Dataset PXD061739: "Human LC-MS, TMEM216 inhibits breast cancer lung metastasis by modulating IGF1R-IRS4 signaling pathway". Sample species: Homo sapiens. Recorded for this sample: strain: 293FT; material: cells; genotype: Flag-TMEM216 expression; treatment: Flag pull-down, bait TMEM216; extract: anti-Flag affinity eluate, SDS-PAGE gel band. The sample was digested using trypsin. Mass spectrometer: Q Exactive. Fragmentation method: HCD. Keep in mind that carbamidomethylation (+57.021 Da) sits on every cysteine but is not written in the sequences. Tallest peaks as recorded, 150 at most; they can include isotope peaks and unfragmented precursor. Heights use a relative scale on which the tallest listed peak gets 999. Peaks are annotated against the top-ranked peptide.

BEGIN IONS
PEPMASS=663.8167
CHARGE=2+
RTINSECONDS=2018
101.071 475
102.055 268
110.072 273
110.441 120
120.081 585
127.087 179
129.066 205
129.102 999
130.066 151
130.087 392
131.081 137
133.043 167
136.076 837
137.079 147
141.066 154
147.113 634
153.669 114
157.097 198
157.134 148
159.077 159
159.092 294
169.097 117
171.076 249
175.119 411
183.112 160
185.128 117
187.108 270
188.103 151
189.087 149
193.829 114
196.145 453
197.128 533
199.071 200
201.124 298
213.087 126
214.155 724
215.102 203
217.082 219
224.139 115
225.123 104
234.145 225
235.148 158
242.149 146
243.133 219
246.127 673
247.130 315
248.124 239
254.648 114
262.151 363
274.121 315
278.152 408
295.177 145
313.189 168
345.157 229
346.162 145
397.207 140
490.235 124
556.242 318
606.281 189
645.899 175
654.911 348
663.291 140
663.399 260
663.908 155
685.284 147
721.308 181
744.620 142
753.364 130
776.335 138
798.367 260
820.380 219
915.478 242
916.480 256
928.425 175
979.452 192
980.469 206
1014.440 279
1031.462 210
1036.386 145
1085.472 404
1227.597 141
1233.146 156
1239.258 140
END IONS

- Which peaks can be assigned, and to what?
  101.071 a1
102.055 E immonium
129.102 y1-18
130.087 y1-17
136.076 Y immonium
137.079 Y immonium M+1
147.113 y1
214.155 a2
224.139 b2-18
225.123 b2-17
242.149 b2
278.152 y2
295.177 b3-18
313.189 b3
556.242 y4
685.284 y5
798.367 y6
1014.440 y8
1031.462 b9-18
1085.472 y9

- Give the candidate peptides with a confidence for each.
  QLASELEYDMK
Match confidence: firm